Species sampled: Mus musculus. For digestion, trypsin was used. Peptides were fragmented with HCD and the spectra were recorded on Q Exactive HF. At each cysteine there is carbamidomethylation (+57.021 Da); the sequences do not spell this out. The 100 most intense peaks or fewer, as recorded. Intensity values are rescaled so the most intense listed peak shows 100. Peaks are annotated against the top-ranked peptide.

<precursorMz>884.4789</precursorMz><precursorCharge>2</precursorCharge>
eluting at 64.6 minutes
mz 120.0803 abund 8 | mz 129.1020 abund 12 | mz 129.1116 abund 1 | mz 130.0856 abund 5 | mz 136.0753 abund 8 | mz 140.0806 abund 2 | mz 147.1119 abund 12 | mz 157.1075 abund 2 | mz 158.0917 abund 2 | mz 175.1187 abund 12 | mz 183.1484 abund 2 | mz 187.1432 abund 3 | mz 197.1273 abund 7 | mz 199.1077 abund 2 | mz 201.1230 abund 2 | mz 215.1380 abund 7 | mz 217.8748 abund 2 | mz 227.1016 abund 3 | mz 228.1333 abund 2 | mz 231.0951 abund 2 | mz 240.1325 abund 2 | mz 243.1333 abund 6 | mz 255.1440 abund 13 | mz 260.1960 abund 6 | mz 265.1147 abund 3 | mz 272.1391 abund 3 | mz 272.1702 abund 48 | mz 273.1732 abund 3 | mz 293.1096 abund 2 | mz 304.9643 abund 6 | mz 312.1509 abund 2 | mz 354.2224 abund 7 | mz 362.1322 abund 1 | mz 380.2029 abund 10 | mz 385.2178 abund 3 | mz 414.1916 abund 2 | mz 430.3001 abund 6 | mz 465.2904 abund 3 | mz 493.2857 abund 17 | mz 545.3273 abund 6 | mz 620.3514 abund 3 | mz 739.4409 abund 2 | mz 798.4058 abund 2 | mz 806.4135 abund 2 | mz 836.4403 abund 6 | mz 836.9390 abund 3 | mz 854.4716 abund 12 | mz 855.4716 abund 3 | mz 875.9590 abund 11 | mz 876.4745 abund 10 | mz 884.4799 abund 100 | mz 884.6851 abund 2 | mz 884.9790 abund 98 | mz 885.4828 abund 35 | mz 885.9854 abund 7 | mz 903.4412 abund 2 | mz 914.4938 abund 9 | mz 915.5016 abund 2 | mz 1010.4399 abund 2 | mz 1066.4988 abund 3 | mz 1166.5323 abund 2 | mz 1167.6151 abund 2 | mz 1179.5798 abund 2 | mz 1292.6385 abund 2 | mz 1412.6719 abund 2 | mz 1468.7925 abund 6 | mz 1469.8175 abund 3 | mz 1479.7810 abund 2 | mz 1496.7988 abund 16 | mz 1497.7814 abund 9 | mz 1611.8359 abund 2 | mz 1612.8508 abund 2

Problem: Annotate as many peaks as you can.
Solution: 175.1187 y1 +R, 272.1702 y2 +P, 914.4938 y8, 1611.8359 y14, 385.2178 b3 +RVE, 739.4409 b6 +LLQ, 854.4716 b7 +D, 1167.6151 b10 +ELA, 1496.7988 b13 +LSE, 157.1075 y1-H2O, 158.0917 y1-NH3, 255.1440 y2-NH3, 1479.7810 b13-NH3, 129.1116 a1, 1468.7925 a13, 875.9590 precursor-NH3^2, 884.4799 precursor^2, 273.1732 y2 iso1, 855.4716 b7 iso1, 884.9790 precursor^2 iso1, 885.4828 precursor^2 iso2, 885.9854 precursor^2 iso3, 915.5016 y8 iso1, 1612.8508 y14 iso1

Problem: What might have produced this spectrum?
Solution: RVELLQDELALSEPR, probability 99%

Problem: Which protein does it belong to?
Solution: Protein phosphatase 1 regulatory subunit 21 (Ppp1r21, Q3TDD9), residues 72 to 86.